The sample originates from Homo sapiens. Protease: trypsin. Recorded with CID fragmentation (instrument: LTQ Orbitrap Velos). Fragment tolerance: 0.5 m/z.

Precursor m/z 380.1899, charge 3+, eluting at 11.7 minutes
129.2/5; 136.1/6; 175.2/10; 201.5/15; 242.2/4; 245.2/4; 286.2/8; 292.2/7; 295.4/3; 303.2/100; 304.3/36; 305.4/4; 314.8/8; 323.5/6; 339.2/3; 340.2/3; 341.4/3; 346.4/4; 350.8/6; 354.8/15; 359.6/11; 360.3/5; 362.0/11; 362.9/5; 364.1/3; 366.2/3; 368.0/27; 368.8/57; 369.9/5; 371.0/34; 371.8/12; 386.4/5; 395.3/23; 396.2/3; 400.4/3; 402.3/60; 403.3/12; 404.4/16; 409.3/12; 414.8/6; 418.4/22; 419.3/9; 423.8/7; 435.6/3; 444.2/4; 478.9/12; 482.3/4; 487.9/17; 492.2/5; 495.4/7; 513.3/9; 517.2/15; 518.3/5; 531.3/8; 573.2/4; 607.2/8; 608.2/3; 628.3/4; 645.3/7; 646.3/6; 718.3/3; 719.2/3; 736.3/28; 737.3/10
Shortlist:
* YKAEDEVQR as its M+1 isotope (prob. 0.90)
* QQHVEDVQR (prob. 0.05)
Modified residues: none
Calculated mass: 1136.5462 Da
Intensity explained: 54%
Observed mass: 1137.548 Da (M+1 peak)
Peak annotations for the leading candidate: 303.2 = y2, 402.3 = y3, 368.8 = b6(2+), 736.3 = b6, 418.4 = b7(2+), 487.9 = y8(2+), 201.5 = y3(2+), 403.3 = y3 M+1, 409.3 = b7-18(2+), 478.9 = y8-18(2+), 737.3 = b6 M+1, 175.2 = y1, 513.3 = y4-18, 607.2 = b5, 531.3 = y4, 292.2 = b2, 423.8 = y7(2+), 492.2 = b4, 482.3 = b8(2+), 718.3 = b6-18, 608.2 = b5 M+1